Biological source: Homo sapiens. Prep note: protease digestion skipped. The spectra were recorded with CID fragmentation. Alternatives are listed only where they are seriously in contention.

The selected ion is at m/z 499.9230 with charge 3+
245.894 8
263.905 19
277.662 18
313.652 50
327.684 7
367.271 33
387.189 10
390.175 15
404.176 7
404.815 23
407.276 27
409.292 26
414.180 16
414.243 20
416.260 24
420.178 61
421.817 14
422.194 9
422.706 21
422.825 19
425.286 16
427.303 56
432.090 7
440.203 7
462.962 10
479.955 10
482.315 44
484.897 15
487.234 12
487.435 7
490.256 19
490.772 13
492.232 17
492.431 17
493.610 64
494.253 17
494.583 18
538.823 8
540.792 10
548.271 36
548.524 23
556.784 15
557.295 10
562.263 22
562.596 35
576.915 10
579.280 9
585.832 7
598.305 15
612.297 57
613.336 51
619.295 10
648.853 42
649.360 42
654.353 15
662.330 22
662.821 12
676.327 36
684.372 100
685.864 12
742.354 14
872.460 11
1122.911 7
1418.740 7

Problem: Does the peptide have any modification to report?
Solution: Reportable modification: yes; cyclisation to pyroglutamate on the N-terminus.

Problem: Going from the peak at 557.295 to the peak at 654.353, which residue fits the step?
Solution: Delta = 97.058; match: proline (P) (residue mass 97.053).

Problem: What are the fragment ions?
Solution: 313.652: b5^2+, 327.684: y6^2+, 387.189: b6^2+, 422.706: b7^2+, 494.253: y9^2+, 548.271: b10^2+, 557.295: y5, 612.297: b11^2+, 654.353: y6, 676.327: b12^2+, 872.460: y8

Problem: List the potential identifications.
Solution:
#1 [Gln->pyro-Glu]-QSRRDFAPPGQQK: firm

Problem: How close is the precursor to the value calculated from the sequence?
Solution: Since the calculated m/z is 499.9234, the error works out to -0.8 ppm.

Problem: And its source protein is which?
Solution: Voltage-gated monoatomic cation channel TMEM109 (TMEM109, Q9BVC6), residues 34 to 46.

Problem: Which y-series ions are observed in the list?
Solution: y5, y6, y8 and y9.

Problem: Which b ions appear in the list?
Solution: b5, b6, b7, b10, b11 and b12.